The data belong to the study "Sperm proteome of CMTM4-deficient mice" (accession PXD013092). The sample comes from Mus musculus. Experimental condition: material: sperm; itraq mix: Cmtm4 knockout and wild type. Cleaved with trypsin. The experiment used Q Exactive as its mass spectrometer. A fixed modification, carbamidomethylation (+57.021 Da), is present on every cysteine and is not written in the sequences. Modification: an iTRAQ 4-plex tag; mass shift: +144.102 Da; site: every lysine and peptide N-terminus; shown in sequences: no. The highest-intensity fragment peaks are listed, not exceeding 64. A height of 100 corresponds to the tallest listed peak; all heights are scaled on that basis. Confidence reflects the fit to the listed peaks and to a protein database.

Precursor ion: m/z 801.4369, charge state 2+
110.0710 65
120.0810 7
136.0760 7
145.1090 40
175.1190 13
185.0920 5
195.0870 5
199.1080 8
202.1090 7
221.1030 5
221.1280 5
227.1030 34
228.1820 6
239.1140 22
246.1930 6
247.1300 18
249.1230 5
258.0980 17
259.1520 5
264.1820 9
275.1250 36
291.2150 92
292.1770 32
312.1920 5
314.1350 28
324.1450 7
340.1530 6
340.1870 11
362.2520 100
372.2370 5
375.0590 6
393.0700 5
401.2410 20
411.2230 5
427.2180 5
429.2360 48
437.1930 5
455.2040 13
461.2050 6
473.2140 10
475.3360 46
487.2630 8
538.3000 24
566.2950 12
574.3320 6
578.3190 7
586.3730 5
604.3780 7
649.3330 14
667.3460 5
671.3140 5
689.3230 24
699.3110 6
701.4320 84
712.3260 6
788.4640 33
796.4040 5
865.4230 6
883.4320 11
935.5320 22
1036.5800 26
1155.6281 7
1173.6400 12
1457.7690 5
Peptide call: FHHTFSPEIAK
Assignment confidence: secure, 99%
Next best: none close
Modified residues: only the fixed ones
Chemical formula: C70[13C]6H112N18[15N]2O18
Calculated mass: 1600.8605 Da
Intensity explained: 84%
Bonds covered: 10 of 10
Protein match: Protein disulfide-isomerase A4 (Pdia4, P08003)
Protein positions: 329-339
Species: Mus musculus
Neutral mass: 1600.859 Da
Order taken from the database: none
Peak annotations:
110.0710 65 H immonium
120.0810 7 F immonium
136.0760 7 ?
145.1090 40 whole tag
175.1190 13 ?
185.0920 5 int(SP)
195.0870 5 ?
199.1080 8 int(PE-CO)
202.1090 7 ?
221.1030 5 int(HT-H2O)
221.1280 5 int(TF-CO)
227.1030 34 int(PE)
228.1820 6 ?
239.1140 22 int(HT)
246.1930 6 ?
247.1300 18 int(HH-CO)
249.1230 5 int(TF)
258.0980 17 ?
259.1520 5 ?
264.1820 9 a1
275.1250 36 int(HH)
291.2150 92 y1
292.1770 32 b1
312.1920 5 ?
314.1350 28 int(SPE)
324.1450 7 ?
340.1530 6 ?
340.1870 11 int(PEI)
362.2520 100 y2
372.2370 5 ?
375.0590 6 ?
393.0700 5 ?
401.2410 20 a2
411.2230 5 b2-H2O
427.2180 5 int(SPEI)
429.2360 48 b2
437.1930 5 ?
455.2040 13 ?
461.2050 6 int(FSPE)
473.2140 10 int(HTFS)
475.3360 46 y3
487.2630 8 ?
538.3000 24 a3
566.2950 12 b3
574.3320 6 ?
578.3190 7 y9-H2O++
586.3730 5 y4-H2O
604.3780 7 y4
649.3330 14 b4-H2O
667.3460 5 b4
671.3140 5 ?
689.3230 24 ?
699.3110 6 ?
701.4320 84 y5
712.3260 6 ?
788.4640 33 y6
796.4040 5 b5-H2O
865.4230 6 ?
883.4320 11 b6-H2O
935.5320 22 y7
1036.5800 26 y8
1155.6281 7 y9-H2O
1173.6400 12 y9
1457.7690 5 ?